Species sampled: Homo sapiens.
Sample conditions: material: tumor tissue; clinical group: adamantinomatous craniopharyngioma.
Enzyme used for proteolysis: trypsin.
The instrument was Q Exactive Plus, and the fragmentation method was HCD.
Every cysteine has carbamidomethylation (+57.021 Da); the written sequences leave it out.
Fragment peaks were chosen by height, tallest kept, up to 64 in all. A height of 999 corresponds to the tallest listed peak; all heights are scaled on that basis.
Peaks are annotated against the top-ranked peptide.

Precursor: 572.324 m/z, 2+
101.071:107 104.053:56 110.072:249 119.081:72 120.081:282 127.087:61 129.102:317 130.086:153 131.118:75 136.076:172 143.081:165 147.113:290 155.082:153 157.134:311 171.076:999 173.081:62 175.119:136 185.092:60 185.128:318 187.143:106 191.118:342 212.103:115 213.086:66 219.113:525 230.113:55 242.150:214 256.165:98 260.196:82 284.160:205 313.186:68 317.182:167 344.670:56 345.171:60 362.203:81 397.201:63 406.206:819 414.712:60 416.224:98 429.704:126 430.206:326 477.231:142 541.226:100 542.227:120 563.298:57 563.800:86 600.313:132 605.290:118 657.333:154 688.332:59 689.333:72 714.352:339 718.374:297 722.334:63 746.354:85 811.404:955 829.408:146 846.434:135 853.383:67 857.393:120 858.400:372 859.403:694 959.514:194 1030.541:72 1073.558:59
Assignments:
ion	m/z
y1	147.113
y3	362.203
y4	477.231
y5	605.290
y6	718.374
y7	846.434
y8	959.514
b2	185.128
y1-H2O	129.102
y1-NH3	130.086
y7-NH3	829.408
y7-H2O²⁺	414.712
a2	157.134
imm Q	101.071
Top hit: LALQLQDSQK (confident)
PTMs: none | Calculated mass: 1142.6295 Da | Bond coverage: 7 of 9 | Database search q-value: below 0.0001 | Neutral mass: 1142.633 Da | Order not fixed by the main ion series: L1-A2, S8-Q9